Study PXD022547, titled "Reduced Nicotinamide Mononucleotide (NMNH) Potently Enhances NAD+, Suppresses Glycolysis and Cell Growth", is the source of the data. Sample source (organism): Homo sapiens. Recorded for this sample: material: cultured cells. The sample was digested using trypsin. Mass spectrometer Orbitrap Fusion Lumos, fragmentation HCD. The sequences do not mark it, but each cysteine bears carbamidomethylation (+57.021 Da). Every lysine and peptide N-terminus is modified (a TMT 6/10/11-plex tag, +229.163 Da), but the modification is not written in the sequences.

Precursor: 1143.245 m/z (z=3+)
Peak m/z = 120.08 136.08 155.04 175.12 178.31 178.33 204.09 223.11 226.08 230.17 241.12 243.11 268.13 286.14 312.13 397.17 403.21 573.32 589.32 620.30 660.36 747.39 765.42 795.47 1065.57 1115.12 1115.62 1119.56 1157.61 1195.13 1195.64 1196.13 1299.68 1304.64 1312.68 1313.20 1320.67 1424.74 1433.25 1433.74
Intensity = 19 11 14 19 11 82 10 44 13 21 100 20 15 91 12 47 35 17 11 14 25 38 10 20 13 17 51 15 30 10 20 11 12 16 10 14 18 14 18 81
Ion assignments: 175.12 [y_1 +R]; 403.21 [y_3 +PM]; 573.32 [y_5 +GL]; 1157.61 [y_11]; 1320.67 [y_12 +Y]; 1433.74 [y_13 +L]; 589.32 [b_3 +DML]; 660.36 [b_4 +A]; 747.39 [b_5 +S]; 1119.56 [b_9]; 1304.64 [b_11 +GQ]; 268.13 [int(PST-H2O)]; 286.14 [int(PST)]; 120.08 [immonium F]; 136.08 [immonium Y]; 230.17 [intact tag]
Possible sequences:
  DMLASPSTSGQLSQFGASLYGQQSALGLPMR: fairly confident, 90%
Modified residues: only the fixed ones; Matched intensity: 44%; Bonds covered: 11 of 30; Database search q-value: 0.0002; Protein's organism: Homo sapiens; Neutral mass: 3426.713 Da; Stretches of unproven order: D1-L3, P6-S9, G10-Q11, L12-S18, G21-L26, G27-L28, P29-M30